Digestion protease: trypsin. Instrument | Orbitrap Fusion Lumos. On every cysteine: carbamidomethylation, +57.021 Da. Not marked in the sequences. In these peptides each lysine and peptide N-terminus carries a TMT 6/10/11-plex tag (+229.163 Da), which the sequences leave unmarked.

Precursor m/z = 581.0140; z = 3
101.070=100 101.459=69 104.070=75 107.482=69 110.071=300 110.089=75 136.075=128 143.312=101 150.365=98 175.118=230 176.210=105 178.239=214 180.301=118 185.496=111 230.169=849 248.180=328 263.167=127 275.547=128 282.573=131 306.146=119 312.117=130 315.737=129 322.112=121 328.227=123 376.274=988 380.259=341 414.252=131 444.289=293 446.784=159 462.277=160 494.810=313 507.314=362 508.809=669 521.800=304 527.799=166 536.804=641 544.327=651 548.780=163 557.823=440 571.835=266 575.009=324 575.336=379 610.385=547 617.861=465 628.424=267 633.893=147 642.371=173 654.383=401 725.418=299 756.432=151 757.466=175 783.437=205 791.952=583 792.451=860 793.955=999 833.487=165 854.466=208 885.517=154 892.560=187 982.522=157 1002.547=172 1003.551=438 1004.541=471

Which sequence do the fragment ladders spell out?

The precursor ion (m/z 581.0140, charge 3+) has a neutral mass of 1740.020 Da.

y ions, from the C-terminus, starting at water plus a proton (19.018):
y1 376.274: +357.256 = K(+229.16)
y2 507.314: +131.040 = M
y3 654.383: +147.069 = F
y4 725.418: +71.035 = A
y5 854.466: +129.048 = E
y6 982.522: +128.056 = Q
MH+ exceeds the last y ion by 758.51, corresponding to residues not identified by this step

Result: (758.51 Da)QEAFMK, incomplete where a mass is shown.

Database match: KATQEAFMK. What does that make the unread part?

[+229.1629]-K[+229.1629]AT accounts for the 758.51 gap (calc. 758.506).
Peptide mass: 1740.021 Da (calculated).

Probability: 0.99
Matched peaks: 101.070: imm. Q; 230.169: tag ion; 376.274: y1+; 380.259: b3++; 444.289: b4++; 507.314: y2+; 508.809: b5++; 544.327: b6++; 575.009: parent-H2O+++; 575.336: parent-NH3+++; 617.861: b7++; 654.383: y3+; 725.418: y4+; 854.466: y5+; 982.522: y6+